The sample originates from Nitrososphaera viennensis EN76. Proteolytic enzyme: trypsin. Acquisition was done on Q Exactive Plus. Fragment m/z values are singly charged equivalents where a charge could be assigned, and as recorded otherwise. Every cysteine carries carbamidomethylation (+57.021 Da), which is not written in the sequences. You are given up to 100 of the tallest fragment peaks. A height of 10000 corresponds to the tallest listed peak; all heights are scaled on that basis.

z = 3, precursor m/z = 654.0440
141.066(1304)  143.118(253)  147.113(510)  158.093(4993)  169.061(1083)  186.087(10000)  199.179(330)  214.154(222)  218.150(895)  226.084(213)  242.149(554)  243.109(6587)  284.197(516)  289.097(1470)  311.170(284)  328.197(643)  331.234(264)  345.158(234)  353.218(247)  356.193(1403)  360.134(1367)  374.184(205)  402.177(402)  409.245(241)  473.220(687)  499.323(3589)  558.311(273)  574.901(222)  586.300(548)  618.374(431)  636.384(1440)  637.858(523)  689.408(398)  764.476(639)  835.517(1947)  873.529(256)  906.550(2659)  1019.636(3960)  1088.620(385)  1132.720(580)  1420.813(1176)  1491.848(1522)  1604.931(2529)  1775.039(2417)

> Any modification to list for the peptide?
The answer is no.

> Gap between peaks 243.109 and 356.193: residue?
The gap equals 113.084 and corresponds to leucine or isoleucine (L/I), which has a residue mass of 113.084.

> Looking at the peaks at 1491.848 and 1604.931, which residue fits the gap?
Gap 113.083: leucine or isoleucine (L/I), residue mass 113.084.

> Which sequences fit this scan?
NAGILACQILAAKHPAIAK (0.99)

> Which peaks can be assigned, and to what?
  147.113 y1
  218.150 y2
  331.234 y3
  499.323 y5
  636.384 y6
  764.476 y7
  835.517 y8
  906.550 y9
  1019.636 y10
  1132.720 y11
  1420.813 y13
  1491.848 y14
  1604.931 y15
  1775.039 y17
  186.087 b2
  243.109 b3
  356.193 b4
  169.061 b2-17
  226.084 b3-17
  158.093 a2
  328.197 a4
  214.154 int(QI-28)
  242.149 int(QI)
  284.197 int(GIL)
  289.097 int(CQ)
  345.158 int(LAC)
  353.218 int(PAIA)
  360.134 int(ACQ)
  473.220 int(LACQ)

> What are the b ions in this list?
b2, b3 and b4.

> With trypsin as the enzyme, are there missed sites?
1 altogether: after K13.

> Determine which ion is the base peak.
Ion b2 is the peak at m/z 186.087: the first 2 residues (NA), charge 1+.